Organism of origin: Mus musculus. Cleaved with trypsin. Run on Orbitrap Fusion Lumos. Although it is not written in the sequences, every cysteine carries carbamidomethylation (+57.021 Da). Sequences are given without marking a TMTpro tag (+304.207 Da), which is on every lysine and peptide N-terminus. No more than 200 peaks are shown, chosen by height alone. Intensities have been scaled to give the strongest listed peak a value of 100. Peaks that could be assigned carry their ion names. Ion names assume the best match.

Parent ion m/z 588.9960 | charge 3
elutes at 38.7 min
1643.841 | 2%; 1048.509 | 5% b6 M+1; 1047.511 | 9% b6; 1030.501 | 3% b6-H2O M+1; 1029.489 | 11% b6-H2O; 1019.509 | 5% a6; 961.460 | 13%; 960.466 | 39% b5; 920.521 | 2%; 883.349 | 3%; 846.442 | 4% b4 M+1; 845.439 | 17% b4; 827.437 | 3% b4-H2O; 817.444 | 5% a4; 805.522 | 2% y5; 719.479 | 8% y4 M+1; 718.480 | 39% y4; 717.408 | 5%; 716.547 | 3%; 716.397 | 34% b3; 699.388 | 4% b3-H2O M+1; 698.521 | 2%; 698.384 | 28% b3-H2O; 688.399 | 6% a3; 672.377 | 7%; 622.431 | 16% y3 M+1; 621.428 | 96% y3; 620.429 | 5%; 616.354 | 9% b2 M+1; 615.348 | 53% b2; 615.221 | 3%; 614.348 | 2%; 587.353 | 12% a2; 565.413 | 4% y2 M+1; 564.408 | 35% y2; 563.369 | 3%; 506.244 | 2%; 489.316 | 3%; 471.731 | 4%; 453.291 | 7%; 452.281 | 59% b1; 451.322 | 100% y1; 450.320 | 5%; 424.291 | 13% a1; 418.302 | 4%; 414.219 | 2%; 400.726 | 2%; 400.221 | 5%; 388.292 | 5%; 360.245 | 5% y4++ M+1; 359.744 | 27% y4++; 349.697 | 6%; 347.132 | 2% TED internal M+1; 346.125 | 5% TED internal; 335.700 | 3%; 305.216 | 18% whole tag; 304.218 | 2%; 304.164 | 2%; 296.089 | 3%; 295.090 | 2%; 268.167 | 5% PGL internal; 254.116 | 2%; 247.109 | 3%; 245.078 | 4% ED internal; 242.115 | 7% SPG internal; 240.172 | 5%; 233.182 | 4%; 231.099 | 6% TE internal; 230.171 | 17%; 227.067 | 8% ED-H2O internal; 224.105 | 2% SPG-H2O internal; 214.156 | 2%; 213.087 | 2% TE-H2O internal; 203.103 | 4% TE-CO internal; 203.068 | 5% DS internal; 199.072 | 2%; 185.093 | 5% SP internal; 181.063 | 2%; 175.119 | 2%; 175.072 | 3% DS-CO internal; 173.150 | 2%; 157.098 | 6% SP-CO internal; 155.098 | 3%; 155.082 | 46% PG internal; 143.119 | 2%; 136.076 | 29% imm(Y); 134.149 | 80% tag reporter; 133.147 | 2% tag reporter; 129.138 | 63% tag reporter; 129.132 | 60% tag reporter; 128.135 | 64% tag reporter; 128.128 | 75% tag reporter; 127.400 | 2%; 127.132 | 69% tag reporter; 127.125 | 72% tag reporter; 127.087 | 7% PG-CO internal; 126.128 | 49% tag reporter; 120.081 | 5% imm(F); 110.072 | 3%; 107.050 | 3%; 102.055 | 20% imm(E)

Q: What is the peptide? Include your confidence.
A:
* FYTEDSPGLK (confident)

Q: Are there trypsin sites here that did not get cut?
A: No site was missed.

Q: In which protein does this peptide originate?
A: Protein transport protein Sec61 subunit beta (Sec61b, Q9CQS8), residues 58 to 67.

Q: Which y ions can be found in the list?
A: y1, y2, y3, y4 and y5.

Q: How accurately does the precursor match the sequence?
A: The error is +4.0 ppm, given a calculated m/z of 588.9936.